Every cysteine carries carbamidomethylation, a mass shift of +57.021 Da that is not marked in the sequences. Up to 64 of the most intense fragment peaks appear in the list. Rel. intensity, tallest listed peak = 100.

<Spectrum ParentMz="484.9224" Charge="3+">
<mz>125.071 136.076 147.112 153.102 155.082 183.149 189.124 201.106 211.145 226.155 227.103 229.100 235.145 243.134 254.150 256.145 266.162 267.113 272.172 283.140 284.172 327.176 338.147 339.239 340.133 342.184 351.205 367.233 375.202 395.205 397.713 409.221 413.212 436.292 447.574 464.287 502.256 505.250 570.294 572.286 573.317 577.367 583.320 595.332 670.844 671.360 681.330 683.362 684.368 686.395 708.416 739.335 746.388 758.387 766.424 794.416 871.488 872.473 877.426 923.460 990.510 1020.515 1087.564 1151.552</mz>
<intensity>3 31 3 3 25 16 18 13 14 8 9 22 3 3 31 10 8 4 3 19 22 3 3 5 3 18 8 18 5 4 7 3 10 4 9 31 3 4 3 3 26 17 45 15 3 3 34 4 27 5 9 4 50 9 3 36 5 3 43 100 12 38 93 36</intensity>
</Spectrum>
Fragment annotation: 189.12 = y2 +IG, 409.22 = b4, 681.33 = b7 +SGQ, 794.42 = b8 +L, 397.71 = b8++, 923.46 = b9 +E, 1020.52 = b10 +P, 1151.55 = b11 +M, 766.42 = a8, 342.18 = int(PML)
Sequence: ALHSSGQLEPMLIG - 0.99
Molecular formula: C63H105N17O20S; Calculated monoisotopic mass: 1451.7442 Da; Intensity explained: 28%; Backbone bonds with an ion: 7 of 13; From protein: Glutaredoxin-2, mitochondrial (LOC113492949, A0A7E5VE04); Precursor neutral mass: 1451.745 Da

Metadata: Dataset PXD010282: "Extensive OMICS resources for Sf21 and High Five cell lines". The study covers Spodoptera frugiperda and Trichoplusia ni. Experimental condition: strain: High Five; material: cells; extract: tryptic peptides, high pH reversed-phase prefractionated; method: MaxQuant Andromeda peak list, HCD FTMS. The sample was digested using trypsin. Fragment m/z values are singly charged equivalents where a charge could be assigned, and as recorded otherwise.